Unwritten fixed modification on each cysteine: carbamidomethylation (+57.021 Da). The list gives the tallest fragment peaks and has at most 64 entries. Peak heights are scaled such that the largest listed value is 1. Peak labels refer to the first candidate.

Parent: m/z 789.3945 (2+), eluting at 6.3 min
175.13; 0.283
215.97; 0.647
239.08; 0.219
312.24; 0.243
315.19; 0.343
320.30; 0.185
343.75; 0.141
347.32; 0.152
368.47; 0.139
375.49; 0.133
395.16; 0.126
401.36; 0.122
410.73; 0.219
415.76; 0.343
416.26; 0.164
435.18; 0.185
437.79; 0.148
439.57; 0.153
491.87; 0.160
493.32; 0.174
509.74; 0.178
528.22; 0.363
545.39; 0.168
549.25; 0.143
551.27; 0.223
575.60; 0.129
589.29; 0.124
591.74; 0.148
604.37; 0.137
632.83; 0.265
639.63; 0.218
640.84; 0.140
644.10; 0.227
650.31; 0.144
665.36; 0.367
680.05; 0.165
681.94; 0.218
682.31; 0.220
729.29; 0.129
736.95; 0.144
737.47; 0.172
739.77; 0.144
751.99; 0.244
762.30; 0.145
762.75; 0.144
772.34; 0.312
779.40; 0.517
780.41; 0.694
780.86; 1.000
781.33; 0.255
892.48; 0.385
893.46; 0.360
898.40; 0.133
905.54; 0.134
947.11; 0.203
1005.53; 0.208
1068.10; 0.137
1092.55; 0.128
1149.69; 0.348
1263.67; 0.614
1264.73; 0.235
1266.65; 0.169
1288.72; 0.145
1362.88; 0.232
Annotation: 175.13 y1+ +R; 312.24 y2+ +H; 528.22 y4+ +SE; 665.36 y5+ +H; 779.40 y6+ +N; 892.48 y7+ +I; 1005.53 y8+ +L; 1092.55 y9+ +S; 1149.69 y10+ +G; 575.60 y10++; 1263.67 y11+ +N; 1362.88 y12+ +V; 681.94 y12++; 215.97 b2+ +SQ; 315.19 b3+ +V; 1266.65 b12+; 545.39 a6+; 780.86 precursor-H2O++; 1264.73 y11+ isotope
Sequences that fit:
1. SQVNGSLINHSEHR 99%
Mods: none
Molecular formula: C64H104N24O23
Precursor error: +2.4 ppm
Backbone bonds with an ion: 11 of 13
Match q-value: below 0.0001
Source protein: Triosephosphate isomerase (tpiA, A9A2D5)
Location: 79-92
Taxon: Nitrosopumilus maritimus
Precursor neutral mass: 1576.774 Da

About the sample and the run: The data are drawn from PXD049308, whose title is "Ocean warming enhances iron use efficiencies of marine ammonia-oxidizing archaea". Biological source: Nitrosopumilus maritimus SCM1. Experimental condition: strain: SCM1; material: whole cells; medium: trace metal clean medium with 1 mM ammonia. The enzyme used for digestion was trypsin. Data were collected on Orbitrap Fusion. Low-resolution MS/MS; allow 0.5 m/z on fragment masses.